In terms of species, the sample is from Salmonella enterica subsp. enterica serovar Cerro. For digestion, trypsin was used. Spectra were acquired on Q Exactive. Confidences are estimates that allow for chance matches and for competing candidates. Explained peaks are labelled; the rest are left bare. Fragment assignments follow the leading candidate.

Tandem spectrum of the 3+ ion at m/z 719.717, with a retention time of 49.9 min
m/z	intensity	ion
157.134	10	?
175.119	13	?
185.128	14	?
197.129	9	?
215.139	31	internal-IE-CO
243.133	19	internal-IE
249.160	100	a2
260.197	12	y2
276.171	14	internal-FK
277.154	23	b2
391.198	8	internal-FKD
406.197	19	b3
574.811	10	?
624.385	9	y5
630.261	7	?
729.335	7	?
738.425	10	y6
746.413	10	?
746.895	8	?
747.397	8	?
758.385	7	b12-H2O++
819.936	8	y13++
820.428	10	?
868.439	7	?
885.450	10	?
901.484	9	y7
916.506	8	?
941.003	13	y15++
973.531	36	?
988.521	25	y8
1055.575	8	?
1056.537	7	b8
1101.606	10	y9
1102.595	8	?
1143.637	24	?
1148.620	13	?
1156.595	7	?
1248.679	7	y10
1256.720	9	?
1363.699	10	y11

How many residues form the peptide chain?
Number of residues: 17.

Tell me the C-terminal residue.
Lysine [K].

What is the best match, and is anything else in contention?
YIEIFKDFLSYNHQVIK
Estimated confidence: 99%
Runners-up: none found

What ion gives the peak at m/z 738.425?
That's y6 at m/z 738.425, in other words the last 6 residues (NHQVIK), charge 1+.